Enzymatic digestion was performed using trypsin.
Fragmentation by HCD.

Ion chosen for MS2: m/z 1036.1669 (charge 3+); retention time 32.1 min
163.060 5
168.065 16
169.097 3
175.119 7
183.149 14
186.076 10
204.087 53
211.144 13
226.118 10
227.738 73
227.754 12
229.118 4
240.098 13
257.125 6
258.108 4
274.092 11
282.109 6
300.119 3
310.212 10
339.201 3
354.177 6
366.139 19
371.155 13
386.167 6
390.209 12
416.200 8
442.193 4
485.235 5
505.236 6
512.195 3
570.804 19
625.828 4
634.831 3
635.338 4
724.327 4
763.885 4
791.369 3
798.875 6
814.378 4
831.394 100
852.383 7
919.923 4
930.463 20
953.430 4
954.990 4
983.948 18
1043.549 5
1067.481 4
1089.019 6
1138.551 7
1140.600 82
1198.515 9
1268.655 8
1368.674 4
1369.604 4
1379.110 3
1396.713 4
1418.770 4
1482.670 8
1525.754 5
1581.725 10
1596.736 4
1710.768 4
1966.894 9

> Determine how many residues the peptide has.
29 residues in total.

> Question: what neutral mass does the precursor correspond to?
With 1.00728 as the proton mass, (m/z − 1.00728) × 3 = 3105.479 Da.

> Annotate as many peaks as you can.
y_7 831.394, y_10 1140.600, y_8 930.463, y_10^2+ 570.804, internal-PI-CO 183.149, internal-EQ-H2O 240.098, internal-PI 211.144, b_4 371.155, y_3 390.209, b_16 1581.725, internal-PIV 310.212, internal-PQ 226.118, b_19 1966.894, b_11 1198.515, b_15 1482.670, y_7^2+ 416.200, y_11 1268.655, b_8 852.383, y_1 175.119, internal-PQQ 354.177, internal-QQ 257.125, b_3-H2O 282.109, y_4 505.236, internal-EQQ 386.167, y_13 1525.754, y_9 1043.549, internal-VEQQ 485.235, b_10 1067.481, y_25^2+ 1368.674, y_11-H2O^2+ 625.828, b_9 953.430, internal-PTQD 442.193, b_17 1710.768, y_11^2+ isotope 635.338, b_7 724.327, y_7-NH3 814.378, y_18^2+ 954.990, internal-EQ 258.108, y_12 1396.713, internal-VE 229.118, y_11^2+ 634.831, internal-PA 169.097, internal-QPI 339.201, b_3 300.119

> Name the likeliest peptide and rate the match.
DSPAPQQQTNMGGGIVEQQPIVPTQDSQR (prob. 0.99)

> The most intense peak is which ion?
You are looking at y_7 at m/z 831.394, which corresponds to the last 7 residues (PTQDSQR), charge 1+.

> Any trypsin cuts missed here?
It has none.

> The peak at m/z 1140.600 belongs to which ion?
The peak at m/z 1140.600 is the ion y_10, which here means the last 10 residues (PIVPTQDSQR), charge 1+.